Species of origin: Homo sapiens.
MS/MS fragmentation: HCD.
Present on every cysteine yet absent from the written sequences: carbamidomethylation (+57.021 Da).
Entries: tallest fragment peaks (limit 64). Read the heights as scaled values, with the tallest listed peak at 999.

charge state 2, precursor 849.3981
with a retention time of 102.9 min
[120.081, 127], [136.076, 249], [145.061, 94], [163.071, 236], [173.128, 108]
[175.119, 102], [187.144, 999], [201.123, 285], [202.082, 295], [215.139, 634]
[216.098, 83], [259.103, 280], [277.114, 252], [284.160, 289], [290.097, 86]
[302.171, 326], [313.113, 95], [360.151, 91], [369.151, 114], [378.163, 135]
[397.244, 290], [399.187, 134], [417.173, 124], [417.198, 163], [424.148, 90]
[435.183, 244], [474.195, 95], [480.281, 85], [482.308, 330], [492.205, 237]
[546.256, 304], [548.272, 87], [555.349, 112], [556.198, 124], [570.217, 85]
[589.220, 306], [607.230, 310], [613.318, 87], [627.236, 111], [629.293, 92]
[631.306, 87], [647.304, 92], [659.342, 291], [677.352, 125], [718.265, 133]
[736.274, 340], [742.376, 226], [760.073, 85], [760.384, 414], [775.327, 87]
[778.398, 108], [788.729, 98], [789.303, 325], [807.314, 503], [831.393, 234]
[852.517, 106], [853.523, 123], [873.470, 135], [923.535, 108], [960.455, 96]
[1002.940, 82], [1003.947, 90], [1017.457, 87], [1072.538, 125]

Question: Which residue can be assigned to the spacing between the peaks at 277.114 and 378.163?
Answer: Spacing 101.049 -> threonine (T), residue mass 101.048.

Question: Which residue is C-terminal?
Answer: It is serine (S).

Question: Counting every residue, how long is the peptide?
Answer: The peptide is 18 residues long.

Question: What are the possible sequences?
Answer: TISLTDFLAEDGGTGGGS
How sure: 0.99

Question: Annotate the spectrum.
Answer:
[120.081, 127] imm(F), [136.076, 249] ?, [145.061, 94] y2-H2O, [163.071, 236] y2, [173.128, 108] int. IS-CO
[175.119, 102] ?, [187.144, 999] a2, [201.123, 285] int. IS, [202.082, 295] y3-H2O, [215.139, 634] b2
[216.098, 83] int. GGT, [259.103, 280] y4-H2O, [277.114, 252] y4, [284.160, 289] b3-H2O, [290.097, 86] ?
[302.171, 326] b3, [313.113, 95] ?, [360.151, 91] y5-H2O, [369.151, 114] ?, [378.163, 135] y5
[397.244, 290] b4-H2O, [399.187, 134] ?, [417.173, 124] y6-H2O, [417.198, 163] int. SLTD, [424.148, 90] ?
[435.183, 244] y6, [474.195, 95] y7-H2O, [480.281, 85] ?, [482.308, 330] ?, [492.205, 237] y7
[546.256, 304] ?, [548.272, 87] ?, [555.349, 112] ?, [556.198, 124] ?, [570.217, 85] ?
[589.220, 306] y8-H2O, [607.230, 310] y8, [613.318, 87] b6-H2O, [627.236, 111] ?, [629.293, 92] ?
[631.306, 87] ?, [647.304, 92] ?, [659.342, 291] ?, [677.352, 125] ?, [718.265, 133] y9-H2O
[736.274, 340] y9, [742.376, 226] ?, [760.073, 85] ?, [760.384, 414] b7-H2O, [775.327, 87] ?
[778.398, 108] b7, [788.729, 98] ?, [789.303, 325] y10-H2O, [807.314, 503] y10, [831.393, 234] ?
[852.517, 106] ?, [853.523, 123] ?, [873.470, 135] b8-H2O, [923.535, 108] ?, [960.455, 96] ?
[1002.940, 82] ?, [1003.947, 90] ?, [1017.457, 87] ?, [1072.538, 125] ?

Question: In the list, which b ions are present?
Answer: b2, b3 and b7.